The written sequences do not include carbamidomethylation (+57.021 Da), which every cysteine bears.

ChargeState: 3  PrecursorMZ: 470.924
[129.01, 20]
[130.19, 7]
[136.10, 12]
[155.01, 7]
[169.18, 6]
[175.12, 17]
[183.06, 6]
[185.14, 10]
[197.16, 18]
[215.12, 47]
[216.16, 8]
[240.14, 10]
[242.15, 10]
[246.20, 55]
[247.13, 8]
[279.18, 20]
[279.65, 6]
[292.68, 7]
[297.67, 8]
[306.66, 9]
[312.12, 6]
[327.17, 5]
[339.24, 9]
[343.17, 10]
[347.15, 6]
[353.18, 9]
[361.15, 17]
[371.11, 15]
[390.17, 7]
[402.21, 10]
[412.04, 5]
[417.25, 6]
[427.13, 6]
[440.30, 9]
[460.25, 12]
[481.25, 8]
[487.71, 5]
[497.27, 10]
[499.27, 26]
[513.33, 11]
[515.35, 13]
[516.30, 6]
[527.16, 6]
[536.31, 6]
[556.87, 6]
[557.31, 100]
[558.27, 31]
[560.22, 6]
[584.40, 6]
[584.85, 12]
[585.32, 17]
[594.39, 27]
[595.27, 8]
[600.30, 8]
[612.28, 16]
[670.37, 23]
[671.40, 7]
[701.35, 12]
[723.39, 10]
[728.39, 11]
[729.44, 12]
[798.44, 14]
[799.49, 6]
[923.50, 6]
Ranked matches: {"EIPGSEKLPVDAR": 0.99}
Bond coverage: 9 of 12
Source protein: Carboxysome shell vertex protein CcmL (ccmL, Q10XY2)
Precursor neutral mass: 1409.750 Da
Stretches of unproven order: E1-I2, G4-E6
What each peak is:
175.12,y1
246.20,y2
361.15,y3
460.25,y4
557.31,y5
279.18,y5^2
670.37,y6
798.44,y7
536.31,y10^2
584.85,y11^2
371.11,b7^2
343.17,y3-18
723.39,b7-18
215.12,a2
312.12,a3
558.27,y5 M+1
671.40,y6 M+1
799.49,y7 M+1

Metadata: Sample organism: Trichodesmium erythraeum IMS101. Conditions of this sample: strain: IMS101. The digest was prepared with trypsin. The mass spectrometer used for acquisition was Orbitrap Fusion. Expect fragment mass errors of up to 0.5 m/z.